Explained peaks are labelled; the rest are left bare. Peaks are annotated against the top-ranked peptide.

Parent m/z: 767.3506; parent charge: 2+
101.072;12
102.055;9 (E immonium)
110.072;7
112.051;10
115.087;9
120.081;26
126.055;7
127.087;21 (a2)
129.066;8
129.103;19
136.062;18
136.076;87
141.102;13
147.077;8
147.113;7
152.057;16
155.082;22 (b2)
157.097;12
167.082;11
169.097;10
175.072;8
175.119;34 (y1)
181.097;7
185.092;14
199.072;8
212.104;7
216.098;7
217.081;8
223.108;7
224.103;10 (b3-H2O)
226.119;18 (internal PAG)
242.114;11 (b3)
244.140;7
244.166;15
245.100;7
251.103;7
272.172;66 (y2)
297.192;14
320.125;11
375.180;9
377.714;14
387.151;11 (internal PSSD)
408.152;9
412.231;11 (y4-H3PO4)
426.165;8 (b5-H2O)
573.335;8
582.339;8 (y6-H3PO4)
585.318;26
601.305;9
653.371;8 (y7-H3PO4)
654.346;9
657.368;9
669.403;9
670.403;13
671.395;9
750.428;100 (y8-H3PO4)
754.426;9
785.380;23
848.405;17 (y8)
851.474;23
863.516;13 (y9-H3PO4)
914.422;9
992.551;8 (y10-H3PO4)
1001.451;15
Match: GPSSDELPAGLAS[Phospho]PR (prob. 0.99)
PTMs: phosphorylation on S13
Formula: C61H101N18O26P
Mass error: -0.4 ppm
Intensity explained: 38%
Bonds covered: 5 of 14
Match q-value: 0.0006
Species: Neurospora crassa
Observed mass: 1532.687 Da

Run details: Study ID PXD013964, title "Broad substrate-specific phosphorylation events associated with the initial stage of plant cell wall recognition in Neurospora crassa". The sample analysed here came from Neurospora crassa. Conditions of this sample: strain: FGSC 2489; genotype: wild type; medium: Vogel's salts, pre-grown on 2% sucrose; treatment: D-xylose; dose: 2 mM; time: 2 minute; extract: IMAC phosphopeptide enrichment. Enzyme used for proteolysis: trypsin. MS used: Q Exactive.